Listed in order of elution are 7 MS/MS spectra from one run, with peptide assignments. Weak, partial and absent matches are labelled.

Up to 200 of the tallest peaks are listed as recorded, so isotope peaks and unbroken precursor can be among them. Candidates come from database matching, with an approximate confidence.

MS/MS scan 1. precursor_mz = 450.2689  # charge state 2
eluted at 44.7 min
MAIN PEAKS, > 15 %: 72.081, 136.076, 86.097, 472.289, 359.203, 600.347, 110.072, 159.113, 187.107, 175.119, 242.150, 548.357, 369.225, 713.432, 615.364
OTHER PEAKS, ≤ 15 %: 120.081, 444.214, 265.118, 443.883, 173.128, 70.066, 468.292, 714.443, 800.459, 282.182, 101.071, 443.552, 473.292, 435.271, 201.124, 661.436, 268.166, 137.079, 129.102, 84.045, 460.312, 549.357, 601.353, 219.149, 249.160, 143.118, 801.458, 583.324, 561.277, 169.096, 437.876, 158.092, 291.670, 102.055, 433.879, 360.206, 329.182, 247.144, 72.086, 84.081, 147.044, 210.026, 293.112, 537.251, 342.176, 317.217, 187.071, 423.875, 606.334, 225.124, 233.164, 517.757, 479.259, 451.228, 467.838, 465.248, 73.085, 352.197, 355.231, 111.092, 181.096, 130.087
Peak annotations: 175.119 (y1); 359.203 (y3); 472.289 (y4); 600.347 (y5); 713.432 (y6); 800.459 (y7); 187.107 (b2); 158.092 (y1-NH3); 342.176 (y3-NH3); 583.324 (y5-NH3); 291.670 (y5-H2O^2+); 169.096 (b2-H2O); 282.182 (b3-H2O); 159.113 (a2); 173.128 (internal SL-CO); 201.124 (internal SL); 242.150 (internal LQ); 329.182 (internal SLQ); 355.231 (internal LQL); 70.066 (Imm-P); 72.081 (Imm-V); 84.045 (Imm-Q-NH3); 86.097 (Imm-L/I); 101.071 (Imm-Q); 73.085 (Imm-V M+1); 360.206 (y3 M+1); 473.292 (y4 M+1); 601.353 (y5 M+1); 801.458 (y7 M+1)
Top candidate: VSLQLPSR 0.50 or VSIQLPSR 0.50
Mass alone cannot separate the I and L versions.
Measured neutral mass: 898.523 Da

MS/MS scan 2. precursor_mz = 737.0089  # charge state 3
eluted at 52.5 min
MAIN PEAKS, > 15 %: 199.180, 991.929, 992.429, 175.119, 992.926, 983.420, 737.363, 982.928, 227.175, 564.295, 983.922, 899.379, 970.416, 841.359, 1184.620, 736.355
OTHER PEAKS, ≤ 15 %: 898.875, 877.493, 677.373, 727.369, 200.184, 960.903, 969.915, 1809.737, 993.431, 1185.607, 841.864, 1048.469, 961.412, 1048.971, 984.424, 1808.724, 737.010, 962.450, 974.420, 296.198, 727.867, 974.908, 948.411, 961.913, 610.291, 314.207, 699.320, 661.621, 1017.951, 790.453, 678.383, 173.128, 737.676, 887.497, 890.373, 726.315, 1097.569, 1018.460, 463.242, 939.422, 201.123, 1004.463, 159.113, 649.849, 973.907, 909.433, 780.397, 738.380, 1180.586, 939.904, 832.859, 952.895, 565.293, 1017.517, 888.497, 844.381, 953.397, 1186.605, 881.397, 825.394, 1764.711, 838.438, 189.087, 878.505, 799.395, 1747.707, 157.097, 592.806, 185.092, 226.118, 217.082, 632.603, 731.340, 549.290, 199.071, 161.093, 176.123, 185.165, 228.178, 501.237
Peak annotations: 175.119 (y1); 726.315 (y12^2+); 841.359 (y14^2+); 898.875 (y15^2+); 948.411 (y16^2+); 991.929 (y17^2+); 661.621 (y17^3+); 1048.469 (y18^2+); 227.175 (b2); 314.207 (b3); 1017.951 (b18^2+); 832.859 (y14-NH3^2+); 890.373 (y15-NH3^2+); 939.904 (y16-NH3^2+); 982.928 (y17-H2O^2+); 983.420 (y17-NH3^2+); 296.198 (b3-H2O); 199.180 (a2); 731.340 (parent-NH3^3+); 737.010 (parent^3+); 173.128 (internal IS-CO); 189.087 (internal DT-CO); 199.071 (internal DT-H2O); 201.123 (internal IS); 217.082 (internal DT); 176.123 (y1 M+1); 200.184 (a2 M+1); 228.178 (b2 M+1); 841.864 (y14^2+ M+1); 899.379 (y15^2+ M+1); 983.922 (y17-NH3^2+ M+1); 984.424 (y17-NH3^2+ M+2); 992.429 (y17^2+ M+1); 992.926 (y17^2+ M+2); 993.431 (y17^2+ M+3); 1018.460 (b18^2+ M+1); 1048.971 (y18^2+ M+1)
Top candidate: LISVDTEHSNIYLQNGPDR plus a calcium ion in place of two protons (+37.947 Da), site not determined 0.40
Measured neutral mass: 2208.005 Da

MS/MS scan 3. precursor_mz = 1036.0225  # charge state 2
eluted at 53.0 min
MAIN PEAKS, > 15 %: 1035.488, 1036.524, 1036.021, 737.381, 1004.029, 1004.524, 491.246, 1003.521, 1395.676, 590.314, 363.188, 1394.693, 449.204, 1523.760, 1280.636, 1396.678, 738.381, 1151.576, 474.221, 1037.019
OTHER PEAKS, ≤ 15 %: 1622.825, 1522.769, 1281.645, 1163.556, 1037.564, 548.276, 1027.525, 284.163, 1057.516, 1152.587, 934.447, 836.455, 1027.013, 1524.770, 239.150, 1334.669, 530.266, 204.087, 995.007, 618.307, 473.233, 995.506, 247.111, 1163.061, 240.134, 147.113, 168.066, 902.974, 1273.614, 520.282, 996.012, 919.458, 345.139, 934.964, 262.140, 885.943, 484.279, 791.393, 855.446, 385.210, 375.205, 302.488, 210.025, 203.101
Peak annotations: 147.113 (y1); 262.140 (y2); 363.188 (y3); 491.246 (y4); 590.314 (y5); 737.381 (y6); 836.455 (y7); 1151.576 (y10); 1280.636 (y11); 1395.676 (y12); 1523.760 (y13); 1622.825 (y14); 934.964 (y16^2+); 203.101 (b2); 449.204 (b4); 548.276 (b5); 791.393 (b7); 1334.669 (b12); 473.233 (y4-H2O); 474.221 (y4-NH3); 902.974 (y16-CH4SO^2+); 284.163 (b3-H2O); 385.210 (b4-CH4SO); 484.279 (b5-CH4SO); 530.266 (b5-H2O); 520.282 (a5); 1027.013 (parent-H2O^2+); 1036.021 (parent^2+); 247.111 (internal VM[+15.9949]); 345.139 (internal QTD); 375.205 (internal M[+15.9949]VK); 738.381 (y6 M+1); 1036.524 (parent^2+ M+1); 1037.019 (parent^2+ M+2); 1152.587 (y10 M+1); 1281.645 (y11 M+1); 1396.678 (y12 M+1); 1524.770 (y13 M+1)
Top candidate: TTVM[+15.9949]VKN[+0.9840]EDSLVFVQTDK 0.95
Elemental formula: C89H147N21O33S
Calculated mass: 2070.0191 Da
Measured neutral mass: 2070.030 Da
Order not shown by the fragments: V3-M4, D9-L11

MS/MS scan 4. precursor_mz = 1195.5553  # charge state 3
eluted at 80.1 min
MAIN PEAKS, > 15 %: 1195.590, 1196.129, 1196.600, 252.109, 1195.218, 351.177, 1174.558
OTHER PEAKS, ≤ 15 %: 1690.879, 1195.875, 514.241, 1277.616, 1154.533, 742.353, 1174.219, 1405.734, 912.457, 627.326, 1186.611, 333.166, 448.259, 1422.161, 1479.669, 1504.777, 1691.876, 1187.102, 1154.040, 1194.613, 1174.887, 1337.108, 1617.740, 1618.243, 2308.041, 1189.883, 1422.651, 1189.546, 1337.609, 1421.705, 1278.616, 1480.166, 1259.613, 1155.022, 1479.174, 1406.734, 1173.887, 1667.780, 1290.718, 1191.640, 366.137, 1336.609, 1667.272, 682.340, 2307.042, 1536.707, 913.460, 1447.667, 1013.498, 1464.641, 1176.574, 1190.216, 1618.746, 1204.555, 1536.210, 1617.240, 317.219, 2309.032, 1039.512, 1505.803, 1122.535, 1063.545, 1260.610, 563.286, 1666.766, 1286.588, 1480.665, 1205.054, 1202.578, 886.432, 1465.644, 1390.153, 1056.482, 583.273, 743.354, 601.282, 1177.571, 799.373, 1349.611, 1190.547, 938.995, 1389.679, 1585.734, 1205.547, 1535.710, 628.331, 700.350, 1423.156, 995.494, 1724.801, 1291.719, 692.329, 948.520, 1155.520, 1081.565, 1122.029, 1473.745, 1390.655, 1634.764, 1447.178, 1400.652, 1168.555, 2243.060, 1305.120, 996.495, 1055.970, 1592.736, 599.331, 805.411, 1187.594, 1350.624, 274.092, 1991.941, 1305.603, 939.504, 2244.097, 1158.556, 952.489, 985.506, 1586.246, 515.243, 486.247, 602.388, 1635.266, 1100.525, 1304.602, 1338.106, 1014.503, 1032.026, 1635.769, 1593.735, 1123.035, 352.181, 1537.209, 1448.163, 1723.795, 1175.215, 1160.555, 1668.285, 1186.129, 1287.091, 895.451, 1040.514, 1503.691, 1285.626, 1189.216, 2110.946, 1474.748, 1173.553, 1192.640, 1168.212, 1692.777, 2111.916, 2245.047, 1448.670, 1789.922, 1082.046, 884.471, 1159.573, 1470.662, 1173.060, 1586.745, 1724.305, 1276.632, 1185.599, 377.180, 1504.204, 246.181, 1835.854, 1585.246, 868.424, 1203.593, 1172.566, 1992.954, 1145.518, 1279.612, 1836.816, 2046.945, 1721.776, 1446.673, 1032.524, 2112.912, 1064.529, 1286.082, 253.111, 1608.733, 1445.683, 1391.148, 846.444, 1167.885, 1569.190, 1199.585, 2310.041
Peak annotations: 317.219 (y3); 448.259 (y4); 563.286 (y5); 692.329 (y6); 805.411 (y7); 952.489 (y8); 1039.512 (y9); 1202.578 (y10); 1349.611 (y11); 1464.641 (y12); 1592.736 (y13); 1721.776 (y14); 2110.946 (y18); 1055.970 (y18^2+); 2307.042 (y20); 1154.040 (y20^2+); 1204.555 (y21^2+); 1286.082 (y22^2+); 1336.609 (y23^2+); 1479.174 (y26^2+); 1535.710 (y27^2+); 1617.240 (y28^2+); 1723.795 (y30^2+); 252.109 (b2); 351.177 (b3); 514.241 (b4); 627.326 (b5); 742.353 (b6); 799.373 (b7); 912.457 (b8); 1013.498 (b9); 1176.574 (b10); 1277.616 (b11); 1473.745 (b13); 1991.941 (b18); 1446.673 (b25^2+); 2046.945 (y18-CH4SO); 2243.060 (y20-CH4SO); 1122.029 (y20-CH4SO^2+); 1145.518 (y20-NH3^2+); 1304.602 (y23-CH4SO^2+); 1447.178 (y26-CH4SO^2+); 1470.662 (y26-NH3^2+); 1585.246 (y28-CH4SO^2+); 1608.733 (y28-NH3^2+); 333.166 (b3-H2O); 995.494 (b9-H2O); 1158.556 (b10-H2O); 1259.613 (b11-H2O); 486.247 (a4); 599.331 (a5); 985.506 (a9); 1173.887 (parent-CH4SO^3+); 1189.216 (parent-H2O^3+); 1189.546 (parent-NH3^3+); 1195.218 (parent^3+); 377.180 (internal NVY); 253.111 (b2 M+1); 352.181 (b3 M+1); 515.243 (b4 M+1); 628.331 (b5 M+1); 743.354 (b6 M+1); 913.460 (b8 M+1); 996.495 (b9-H2O M+1); 1014.503 (b9 M+1); 1040.514 (y9 M+1); 1122.535 (y20-CH4SO^2+ M+1); 1123.035 (y20-CH4SO^2+ M+2); 1154.533 (y20^2+ M+1); 1174.219 (parent-CH4SO^3+ M+1); 1174.558 (parent-CH4SO^3+ M+2); 1174.887 (parent-CH4SO^3+ M+3); 1177.571 (b10 M+1); 1189.883 (parent-NH3^3+ M+1); 1190.216 (parent-NH3^3+ M+2); 1190.547 (parent-NH3^3+ M+3); 1205.054 (y21^2+ M+1); 1205.547 (y21^2+ M+2); 1260.610 (b11-H2O M+1); 1278.616 (b11 M+1); 1279.612 (b11 M+2); 1286.588 (y22^2+ M+1); 1287.091 (y22^2+ M+2); 1337.108 (y23^2+ M+1); 1337.609 (y23^2+ M+2); 1338.106 (y23^2+ M+3); 1350.624 (y11 M+1); 1447.667 (y26-CH4SO^2+ M+1); 1448.163 (y26-CH4SO^2+ M+2); 1448.670 (y26-CH4SO^2+ M+3); 1465.644 (y12 M+1); 1474.748 (b13 M+1); 1479.669 (y26^2+ M+1); 1480.166 (y26^2+ M+2); 1480.665 (y26^2+ M+3); 1536.210 (y27^2+ M+1); 1536.707 (y27^2+ M+2); 1537.209 (y27^2+ M+3); 1585.734 (y28-CH4SO^2+ M+1); 1586.246 (y28-CH4SO^2+ M+2); 1586.745 (y28-CH4SO^2+ M+3); 1593.735 (y13 M+1); 1617.740 (y28^2+ M+1); 1618.243 (y28^2+ M+2); 1618.746 (y28^2+ M+3); 1724.305 (y30^2+ M+1); 1724.801 (y30^2+ M+2); 1992.954 (b18 M+1); 2308.041 (y20 M+1); 2309.032 (y20 M+2); 2310.041 (y20 M+3)
Top candidate: HNVYIN[+0.9840]GITYTPVSSTNEKDM[+15.9949]YSFLEDMGLK at M+1 0.90
Elemental formula: C158H239N37O54S2
Calculated mass: 3582.6535 Da
Measured neutral mass: 3583.644 Da (M+1 peak)
Order not shown by the fragments: P12-V13, S14-N17, G29-K31

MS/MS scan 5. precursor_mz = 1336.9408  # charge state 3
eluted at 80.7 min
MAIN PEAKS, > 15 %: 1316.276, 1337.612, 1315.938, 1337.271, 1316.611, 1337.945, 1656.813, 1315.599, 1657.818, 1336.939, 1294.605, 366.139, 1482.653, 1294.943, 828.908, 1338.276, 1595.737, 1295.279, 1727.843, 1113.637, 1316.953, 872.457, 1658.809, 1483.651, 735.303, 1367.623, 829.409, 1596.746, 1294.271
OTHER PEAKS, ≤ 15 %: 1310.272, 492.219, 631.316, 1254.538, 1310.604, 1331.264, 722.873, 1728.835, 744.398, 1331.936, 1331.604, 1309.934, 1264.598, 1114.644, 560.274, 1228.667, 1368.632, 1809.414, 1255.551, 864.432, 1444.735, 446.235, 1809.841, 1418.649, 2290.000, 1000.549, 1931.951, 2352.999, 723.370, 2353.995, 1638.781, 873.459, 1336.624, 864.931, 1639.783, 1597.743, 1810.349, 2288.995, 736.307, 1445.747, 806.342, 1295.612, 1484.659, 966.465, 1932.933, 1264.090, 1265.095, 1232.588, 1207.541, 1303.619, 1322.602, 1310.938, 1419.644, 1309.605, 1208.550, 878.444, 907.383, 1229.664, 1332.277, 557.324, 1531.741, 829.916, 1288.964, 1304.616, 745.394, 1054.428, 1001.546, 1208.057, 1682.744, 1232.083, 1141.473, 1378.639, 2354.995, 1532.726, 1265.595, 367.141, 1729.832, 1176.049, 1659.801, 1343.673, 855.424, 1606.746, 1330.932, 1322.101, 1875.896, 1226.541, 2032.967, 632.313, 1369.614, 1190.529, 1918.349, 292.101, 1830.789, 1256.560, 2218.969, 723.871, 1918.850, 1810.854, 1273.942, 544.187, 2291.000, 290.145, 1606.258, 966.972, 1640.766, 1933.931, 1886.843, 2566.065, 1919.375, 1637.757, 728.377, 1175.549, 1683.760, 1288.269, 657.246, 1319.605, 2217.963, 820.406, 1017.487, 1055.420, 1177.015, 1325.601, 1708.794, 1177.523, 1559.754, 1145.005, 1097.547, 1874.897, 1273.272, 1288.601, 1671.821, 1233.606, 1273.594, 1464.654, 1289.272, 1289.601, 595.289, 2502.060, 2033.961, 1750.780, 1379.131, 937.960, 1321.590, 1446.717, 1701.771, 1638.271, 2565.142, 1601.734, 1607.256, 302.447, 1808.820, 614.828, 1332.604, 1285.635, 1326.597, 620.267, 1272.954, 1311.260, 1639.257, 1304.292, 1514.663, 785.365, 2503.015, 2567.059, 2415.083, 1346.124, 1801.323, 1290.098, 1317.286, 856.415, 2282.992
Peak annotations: 290.145 (y2); 446.235 (y4); 560.274 (y5); 631.316 (y6); 744.398 (y7); 872.457 (y8); 1000.549 (y9); 1113.637 (y10); 557.324 (y10^2+); 1228.667 (y11); 614.828 (y11^2+); 1343.673 (y12); 1444.735 (y13); 722.873 (y13^2+); 1559.754 (y14); 1656.813 (y15); 828.908 (y15^2+); 1727.843 (y16); 864.432 (y16^2+); 1874.897 (y17); 937.960 (y17^2+); 1931.951 (y18); 966.465 (y18^2+); 2032.967 (y19); 1207.541 (y22^2+); 1264.090 (y23^2+); 1321.590 (y24^2+); 1637.757 (y30^2+); 492.219 (b4); 620.267 (b5); 735.303 (b6); 806.342 (b7); 907.383 (b8); 1054.428 (b9); 1141.473 (b10); 1254.538 (b11); 1367.623 (b12); 1482.653 (b13); 1595.737 (b14); 1682.744 (b15); 2352.999 (b21); 1177.015 (b21^2+); 2565.142 (b23); 855.424 (y8-NH3); 1638.781 (y15-H2O); 820.406 (y15-NH3^2+); 1369.614 (y25-NH3^2+); 1750.780 (y32-NH3^2+); 1303.619 (b12-CH4SO); 1418.649 (b13-CH4SO); 1464.654 (b13-H2O); 1531.741 (b14-CH4SO); 2217.963 (b20-CH4SO); 2288.995 (b21-CH4SO); 1226.541 (a11); 1330.932 (parent-H2O^3+); 1331.264 (parent-NH3^3+); 1336.939 (parent^3+); 544.187 (internal PDTDD); 723.370 (y13^2+ M+1); 723.871 (y13^2+ M+2); 736.307 (b6 M+1); 745.394 (y7 M+1); 829.409 (y15^2+ M+1); 829.916 (y15^2+ M+2); 864.931 (y16^2+ M+1); 873.459 (y8 M+1); 966.972 (y18^2+ M+1); 1001.546 (y9 M+1); 1114.644 (y10 M+1); 1177.523 (b21^2+ M+1); 1229.664 (y11 M+1); 1255.551 (b11 M+1); 1256.560 (b11 M+2); 1264.598 (y23^2+ M+1); 1265.095 (y23^2+ M+2); 1265.595 (y23^2+ M+3); 1304.616 (b12-CH4SO M+1); 1322.101 (y24^2+ M+1); 1322.602 (y24^2+ M+2); 1331.604 (parent-NH3^3+ M+1); 1331.936 (parent-NH3^3+ M+2); 1332.277 (parent-NH3^3+ M+3); 1337.271 (parent^3+ M+1); 1337.612 (parent^3+ M+2); 1337.945 (parent^3+ M+3); 1368.632 (b12 M+1); 1419.644 (b13-CH4SO M+1); 1445.747 (y13 M+1); 1483.651 (b13 M+1); 1484.659 (b13 M+2); 1596.746 (b14 M+1); 1597.743 (b14 M+2); 1638.271 (y30^2+ M+1); 1639.783 (y15-H2O M+1); 1657.818 (y15 M+1); 1658.809 (y15 M+2); 1659.801 (y15 M+3); 1683.760 (b15 M+1); 1728.835 (y16 M+1); 1729.832 (y16 M+2); 1875.896 (y17 M+1); 2033.961 (y19 M+1); 2218.969 (b20-CH4SO M+1); 2290.000 (b21-CH4SO M+1); 2291.000 (b21-CH4SO M+2); 2353.995 (b21 M+1); 2354.995 (b21 M+2)
Top candidate: YRGDQDATM[+15.9949]SILDISMM[+31.9898]TGFAPDTDDLKQLANGVDR 0.45 or YRGDQDATM[+15.9949]SILDISM[+31.9898]MTGFAPDTDDLKQLANGVDR 0.45
The doubt is over which residue is modified.
Measured neutral mass: 4007.801 Da

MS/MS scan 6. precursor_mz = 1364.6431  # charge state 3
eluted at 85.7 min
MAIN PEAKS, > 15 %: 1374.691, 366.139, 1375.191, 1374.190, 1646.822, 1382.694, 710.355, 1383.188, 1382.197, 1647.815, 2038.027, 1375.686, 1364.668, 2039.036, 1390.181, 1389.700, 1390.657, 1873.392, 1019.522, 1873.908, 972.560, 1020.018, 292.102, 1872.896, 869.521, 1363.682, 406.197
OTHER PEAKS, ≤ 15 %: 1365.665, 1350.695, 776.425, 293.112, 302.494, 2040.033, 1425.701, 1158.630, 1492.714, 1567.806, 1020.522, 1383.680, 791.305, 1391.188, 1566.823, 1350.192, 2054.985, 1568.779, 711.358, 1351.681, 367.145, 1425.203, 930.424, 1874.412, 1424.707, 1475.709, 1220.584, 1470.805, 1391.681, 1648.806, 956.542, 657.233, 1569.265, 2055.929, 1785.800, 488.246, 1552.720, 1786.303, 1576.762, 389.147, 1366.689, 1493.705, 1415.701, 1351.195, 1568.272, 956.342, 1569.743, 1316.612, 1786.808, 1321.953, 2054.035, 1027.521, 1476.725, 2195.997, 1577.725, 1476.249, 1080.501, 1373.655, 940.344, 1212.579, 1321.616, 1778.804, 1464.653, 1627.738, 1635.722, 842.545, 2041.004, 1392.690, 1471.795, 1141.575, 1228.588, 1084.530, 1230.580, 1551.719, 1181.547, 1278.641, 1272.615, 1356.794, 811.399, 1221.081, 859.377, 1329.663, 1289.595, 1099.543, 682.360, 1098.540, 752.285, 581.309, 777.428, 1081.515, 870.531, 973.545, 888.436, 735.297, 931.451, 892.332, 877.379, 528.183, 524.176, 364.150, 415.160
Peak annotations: 842.545 (y7); 1566.823 (y13); 2038.027 (y17); 1019.522 (y17^2+); 1220.584 (y20^2+); 1374.190 (y23^2+); 1424.707 (y24^2+); 1568.272 (y26^2+); 364.150 (b3); 524.176 (b4); 752.285 (b6); 956.342 (b8); 1415.701 (y24-H2O^2+); 791.305 (b7-H2O); 389.147 (internal C[+57.0215]LD); 581.309 (internal PPLC[+57.0215]L); 710.355 (internal PPLC[+57.0215]LE); 711.358 (internal PPLC[+57.0215]LE M+1); 1020.018 (y17^2+ M+1); 1020.522 (y17^2+ M+2); 1221.081 (y20^2+ M+1); 1374.691 (y23^2+ M+1); 1375.191 (y23^2+ M+2); 1375.686 (y23^2+ M+3); 1425.203 (y24^2+ M+1); 1425.701 (y24^2+ M+2); 1568.779 (y26^2+ M+1); 2039.036 (y17 M+1); 2040.033 (y17 M+2)
Top candidate: EAYC[+57.0215]LDGM[+15.9949]WTTPPLC[+57.0215]LEPC[+57.0215]TLSFTEMEKNNLLLK at M+1 0.85
Elemental formula: C179H280N42O57S5
Calculated mass: 4089.8906 Da
Measured neutral mass: 4090.907 Da (M+1 peak)
Order not shown by the fragments: E1-Y3, L5-D6, G7-M8, W9-T10, P12-L14, C15-E17, P18-L21, S22-E27, K28-K34

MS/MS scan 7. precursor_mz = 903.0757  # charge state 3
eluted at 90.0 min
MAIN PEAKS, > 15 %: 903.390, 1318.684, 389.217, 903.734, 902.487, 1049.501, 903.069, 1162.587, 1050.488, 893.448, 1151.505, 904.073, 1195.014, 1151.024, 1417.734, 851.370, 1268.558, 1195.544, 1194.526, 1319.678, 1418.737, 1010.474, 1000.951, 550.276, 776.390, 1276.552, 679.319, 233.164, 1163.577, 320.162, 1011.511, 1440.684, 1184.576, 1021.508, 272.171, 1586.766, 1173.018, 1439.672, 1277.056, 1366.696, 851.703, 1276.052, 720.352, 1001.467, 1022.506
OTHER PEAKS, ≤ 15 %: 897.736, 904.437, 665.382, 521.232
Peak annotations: 272.171 (y2); 550.276 (y4); 679.319 (y5); 893.448 (y7); 1021.508 (y8); 1184.576 (y9); 1439.672 (y12); 720.352 (y12^2+); 1586.766 (y13); 1151.024 (y19^2+); 1194.526 (y20^2+); 1276.052 (y21^2+); 320.162 (b3); 903.069 (parent^3+); 1022.506 (y8 M+1); 1276.552 (y21^2+ M+1); 1277.056 (y21^2+ M+2); 1440.684 (y12 M+1)
Top candidate: GVYSSDVFDIFPGTYQTLEMFPR plus a potassium ion in place of a proton (+37.956 Da), site not determined 0.90
Measured neutral mass: 2706.205 Da

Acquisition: In terms of species, the sample is from Homo sapiens. Experimental condition: material: depleted plasma; treatment: adalimumab; clinical group: axial spondyloarthritis, responder. Enzyme: trypsin. The mass spectrometer was Q Exactive HF.